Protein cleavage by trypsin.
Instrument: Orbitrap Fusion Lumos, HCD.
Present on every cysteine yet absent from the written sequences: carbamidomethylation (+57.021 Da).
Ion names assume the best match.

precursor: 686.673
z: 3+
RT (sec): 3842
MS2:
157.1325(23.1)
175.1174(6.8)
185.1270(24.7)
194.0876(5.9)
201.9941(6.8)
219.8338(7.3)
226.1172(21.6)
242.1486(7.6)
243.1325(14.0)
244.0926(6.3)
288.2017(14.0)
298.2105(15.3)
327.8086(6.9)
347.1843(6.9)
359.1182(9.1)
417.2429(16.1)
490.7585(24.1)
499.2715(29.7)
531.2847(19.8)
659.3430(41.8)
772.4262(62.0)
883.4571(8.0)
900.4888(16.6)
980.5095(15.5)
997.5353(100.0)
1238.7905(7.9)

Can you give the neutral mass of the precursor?
2056.997 Da. Working: subtract the proton mass 1.00728 from the m/z, then multiply by 3.

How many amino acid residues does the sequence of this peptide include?
A total of 17 residues.

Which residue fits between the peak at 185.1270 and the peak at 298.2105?
Observed 113.0835, residue mass 113.0841, matched to leucine or isoleucine (L/I).

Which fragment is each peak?
y8 (997.5353), y6 (772.4262), y5 (659.3430), y8²⁺ (499.2715), b2 (185.1270), y8-NH3²⁺ (490.7585), a2 (157.1325), internal PQ (226.1172), y4 (531.2847), y7 (900.4888), y3 (417.2429), y8-NH3 (980.5095), b3 (298.2105), y2 (288.2017), internal LE (243.1325), internal DDQ (359.1182), y7-NH3 (883.4571), internal QL (242.1486), y1 (175.1174), internal DQ (244.0926)

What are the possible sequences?
* ALLEFDDQEPQLQNEIR (prob. 99%)

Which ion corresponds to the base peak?
m/z: 997.5353 | Ion: y8 | Description: the last 8 residues (PQLQNEIR), charge 1+

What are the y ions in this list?
y1, y2, y3, y4, y5, y6, y7 and y8.